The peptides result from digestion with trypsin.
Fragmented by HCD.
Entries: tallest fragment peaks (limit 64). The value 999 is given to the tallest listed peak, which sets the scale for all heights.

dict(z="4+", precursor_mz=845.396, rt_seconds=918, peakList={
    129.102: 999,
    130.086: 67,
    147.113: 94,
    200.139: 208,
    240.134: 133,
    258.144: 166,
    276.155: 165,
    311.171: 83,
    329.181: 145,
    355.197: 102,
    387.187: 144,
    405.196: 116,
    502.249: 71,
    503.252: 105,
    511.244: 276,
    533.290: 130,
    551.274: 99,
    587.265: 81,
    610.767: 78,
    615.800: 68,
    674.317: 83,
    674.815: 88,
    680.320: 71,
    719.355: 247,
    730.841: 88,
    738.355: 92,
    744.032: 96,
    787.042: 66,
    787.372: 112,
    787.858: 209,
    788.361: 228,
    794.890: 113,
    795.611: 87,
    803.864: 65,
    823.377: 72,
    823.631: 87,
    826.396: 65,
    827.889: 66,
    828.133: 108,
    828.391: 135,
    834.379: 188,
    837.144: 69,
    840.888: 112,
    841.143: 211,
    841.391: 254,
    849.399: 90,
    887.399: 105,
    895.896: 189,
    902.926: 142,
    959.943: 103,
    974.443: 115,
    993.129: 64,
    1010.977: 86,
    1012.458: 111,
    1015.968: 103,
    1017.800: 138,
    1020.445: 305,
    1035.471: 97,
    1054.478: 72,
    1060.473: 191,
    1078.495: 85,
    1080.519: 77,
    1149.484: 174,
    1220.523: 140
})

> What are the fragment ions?
147.113 = y1 +K | 276.155 = y2 +E | 405.196 = y3 +E | 533.290 = y4 +K | 719.355 = y6 +GE | 834.379 = y7 +D | 1020.445 = y9 +GE | 1149.484 = y10 +E | 1220.523 = y11 +A | 610.767 = y11++ | 674.815 = y12++ +K | 787.858 = y14++ +PE | 895.896 = y16++ +SE | 959.943 = y17++ +K | 974.443 = y25+++ | 1060.473 = y27+++ +EE | 795.611 = y27++++ | 200.139 = b2 +AK | 329.181 = b3 +E | 587.265 = b5 +EE | 551.274 = b9++ | 615.800 = b10++ +E | 680.320 = b11++ +E | 730.841 = b12++ +T | 794.890 = b13++ +K | 902.926 = b15++ +SE | 1015.968 = b17++ +PE | 744.032 = b19+++ +KA | 787.042 = b20+++ +E | 887.399 = b23+++ +GED | 129.102 = y1-H2O | 130.086 = y1-NH3 | 258.144 = y2-H2O | 387.187 = y3-H2O | 311.171 = b3-H2O | 826.396 = b7-H2O | 840.888 = prec-H2O++++ | 841.143 = prec-NH3++++ | 355.197 = int. PEK | 787.372 = b20+++ M+1 | 788.361 = y14++ M+1 | 841.391 = prec-NH3++++ M+1

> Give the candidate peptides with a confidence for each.
AKEEEKEEKEETKSEPEKAEGEDGEKEEK
Estimated probability: 0.99